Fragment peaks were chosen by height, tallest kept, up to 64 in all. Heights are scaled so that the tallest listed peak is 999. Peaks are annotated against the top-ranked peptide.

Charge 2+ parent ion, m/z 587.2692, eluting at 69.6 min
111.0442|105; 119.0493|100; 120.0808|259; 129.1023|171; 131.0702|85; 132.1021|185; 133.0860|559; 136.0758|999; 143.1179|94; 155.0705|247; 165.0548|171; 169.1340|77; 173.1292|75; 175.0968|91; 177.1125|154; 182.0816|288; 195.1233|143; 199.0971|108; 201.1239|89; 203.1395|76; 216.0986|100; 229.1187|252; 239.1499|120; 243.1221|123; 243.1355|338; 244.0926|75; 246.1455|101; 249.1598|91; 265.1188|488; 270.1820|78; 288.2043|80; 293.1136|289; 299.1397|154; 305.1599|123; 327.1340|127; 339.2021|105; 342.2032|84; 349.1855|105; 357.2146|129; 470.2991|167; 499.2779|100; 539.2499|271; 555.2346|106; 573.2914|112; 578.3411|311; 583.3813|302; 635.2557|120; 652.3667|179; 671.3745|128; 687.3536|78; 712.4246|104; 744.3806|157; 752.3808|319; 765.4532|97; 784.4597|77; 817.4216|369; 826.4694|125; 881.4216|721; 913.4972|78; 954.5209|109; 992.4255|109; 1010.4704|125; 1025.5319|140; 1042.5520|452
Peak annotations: imm(Y) at 136.0758 | y(7) at 881.4216 | a(2) at 265.1188 | y(7)-CH4SO at 817.4216 | y(6) at 752.3808 | b(2) at 293.1136 | y(1) at 132.1021 | y(8) at 1010.4704 | y(2) at 288.2043
Assignment: YEESM(ox)MVRL, probability 0.50 or YEESMM(ox)VRL, probability 0.50
From protein: Neuroguidin (NGDN, Q8NEJ9)
Observed mass: 1172.524 Da

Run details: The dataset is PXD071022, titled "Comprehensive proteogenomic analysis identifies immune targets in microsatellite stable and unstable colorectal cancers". The sample analysed here came from Homo sapiens. Sample details: material: primary tumor tissue (colon); clinical group: colorectal adenocarcinoma; extract: HLA class I peptides (W6/32 immunoprecipitation). Enzyme: none (no digestion step). Acquired on Orbitrap Ascend.